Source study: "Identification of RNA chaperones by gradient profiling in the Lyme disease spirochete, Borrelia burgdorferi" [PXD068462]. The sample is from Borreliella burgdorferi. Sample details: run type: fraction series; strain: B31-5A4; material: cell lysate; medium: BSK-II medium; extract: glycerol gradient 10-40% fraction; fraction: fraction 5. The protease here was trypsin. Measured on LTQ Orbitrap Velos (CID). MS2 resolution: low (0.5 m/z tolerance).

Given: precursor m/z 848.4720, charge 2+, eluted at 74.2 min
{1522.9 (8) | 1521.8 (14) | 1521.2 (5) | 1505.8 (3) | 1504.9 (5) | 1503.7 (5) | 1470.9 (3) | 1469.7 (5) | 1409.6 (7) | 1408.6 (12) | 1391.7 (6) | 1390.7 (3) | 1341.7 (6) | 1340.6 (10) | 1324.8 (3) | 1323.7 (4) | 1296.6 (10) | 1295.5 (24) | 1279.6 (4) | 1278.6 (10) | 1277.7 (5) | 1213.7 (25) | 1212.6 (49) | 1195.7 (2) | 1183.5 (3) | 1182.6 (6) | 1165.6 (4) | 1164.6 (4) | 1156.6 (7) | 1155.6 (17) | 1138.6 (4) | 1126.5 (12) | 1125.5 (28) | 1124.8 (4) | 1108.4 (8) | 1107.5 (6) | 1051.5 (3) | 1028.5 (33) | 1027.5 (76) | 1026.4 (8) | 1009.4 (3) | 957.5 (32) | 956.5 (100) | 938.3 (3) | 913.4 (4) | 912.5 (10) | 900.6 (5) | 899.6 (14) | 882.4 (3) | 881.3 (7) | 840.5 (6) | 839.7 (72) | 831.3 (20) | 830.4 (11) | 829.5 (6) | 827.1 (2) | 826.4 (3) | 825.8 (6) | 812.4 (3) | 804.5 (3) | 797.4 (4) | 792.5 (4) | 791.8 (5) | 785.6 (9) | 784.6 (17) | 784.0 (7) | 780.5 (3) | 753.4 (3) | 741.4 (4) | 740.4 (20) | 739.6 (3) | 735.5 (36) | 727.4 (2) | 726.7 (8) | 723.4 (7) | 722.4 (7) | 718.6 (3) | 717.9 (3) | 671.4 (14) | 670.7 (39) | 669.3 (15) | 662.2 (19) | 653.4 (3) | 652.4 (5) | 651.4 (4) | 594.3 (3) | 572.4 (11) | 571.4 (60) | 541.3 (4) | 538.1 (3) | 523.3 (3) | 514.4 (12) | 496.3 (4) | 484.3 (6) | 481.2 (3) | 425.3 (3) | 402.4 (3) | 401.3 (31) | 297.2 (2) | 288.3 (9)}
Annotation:
288.3: y_2
401.3: y_3
402.4: y_3 iso1
484.3: b_4
496.3: y_4-H2O
514.4: y_4
523.3: b_5-H2O
541.3: b_5
571.4: y_5
572.4: y_5 iso1
651.4: b_6-H2O
669.3: b_6
670.7: y_13++
722.4: b_7-H2O
723.4: b_7-NH3
735.5: y_14++
740.4: b_7
741.4: b_7 iso1
784.6: y_7
785.6: y_7 iso1
797.4: b_8
839.7: precursor-H2O++
899.6: y_8
900.6: y_8 iso1
912.5: b_9
913.4: b_9 iso1
956.5: y_9
957.5: y_9 iso1
1009.4: b_10-NH3
1026.4: b_10
1027.5: y_10
1028.5: y_10 iso1
1107.5: b_11-H2O
1108.4: b_11-NH3
1125.5: b_11
1126.5: b_11 iso1
1138.6: y_11-NH3
1155.6: y_11
1156.6: y_11 iso1
1164.6: b_12-H2O
1165.6: b_12-NH3
1182.6: b_12
1183.5: b_12 iso1
1195.7: y_12-NH3
1212.6: y_12
1213.7: y_12 iso1
1277.7: b_13-H2O
1278.6: b_13-NH3
1279.6: b_13-NH3 iso1
1323.7: y_13-NH3
1324.8: y_13-NH3 iso1
1340.6: y_13
1341.7: y_13 iso1
1390.7: b_14-H2O
1391.7: b_14-NH3
1408.6: b_14
1409.6: b_14 iso1
1469.7: y_14
1470.9: y_14 iso1
1504.9: b_15-NH3
1505.8: b_15-NH3 iso1
1521.8: b_15
1522.9: b_15 iso1
Leading candidate: ILEQGQAGDNVGLLLR 0.99
Modifications: none
Chemical formula: C73H126N22O24
Mass error: -1.2 ppm
Matched intensity: 81%
Cleavages seen: 14 of 15
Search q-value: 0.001
Source protein: Elongation factor Tu (tuf, P50062)
Residues: 266-281
Precursor neutral mass: 1694.929 Da
Order not fixed by the main ion series: none